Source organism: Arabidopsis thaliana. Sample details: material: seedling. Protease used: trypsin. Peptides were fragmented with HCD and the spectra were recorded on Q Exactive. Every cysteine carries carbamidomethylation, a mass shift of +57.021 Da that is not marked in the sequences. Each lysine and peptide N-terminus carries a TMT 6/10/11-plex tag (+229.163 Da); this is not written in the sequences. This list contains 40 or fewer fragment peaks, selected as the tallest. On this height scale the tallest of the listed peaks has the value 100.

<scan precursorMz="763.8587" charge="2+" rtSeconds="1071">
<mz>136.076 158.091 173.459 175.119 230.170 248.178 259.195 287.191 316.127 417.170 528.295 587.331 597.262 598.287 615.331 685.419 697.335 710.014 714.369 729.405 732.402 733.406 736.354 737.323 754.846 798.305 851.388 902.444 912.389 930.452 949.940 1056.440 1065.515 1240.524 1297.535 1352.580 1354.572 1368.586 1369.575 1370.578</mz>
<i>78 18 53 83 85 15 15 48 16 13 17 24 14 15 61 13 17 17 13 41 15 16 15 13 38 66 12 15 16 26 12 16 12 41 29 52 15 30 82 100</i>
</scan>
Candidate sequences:
* GPSGSPW[Dioxidation]YGSDR: 0.90
Modifications: dioxidation on W7
Calculated mass: 1525.7000 Da
Error: +1.8 ppm
Matched intensity: 57%
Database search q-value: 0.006
Order not shown by the fragments: P2-S3, P6-W7, Y8-D11
Fragment ions: 136.076 [immonium Y], 158.091 [y1-NH3], 175.119 [y1], 230.170 [tag ion], 259.195 [a1], 287.191 [b1], 316.127 [int. PW[Dioxidation]], 417.170 [y4-NH3], 528.295 [b4], 587.331 [a5], 597.262 [y5], 615.331 [b5], 754.846 [p-H2O^2], 798.305 [y6-NH3], 912.389 [y7], 930.452 [b7], 1056.440 [y9], 1240.524 [y11], 1352.580 [b11]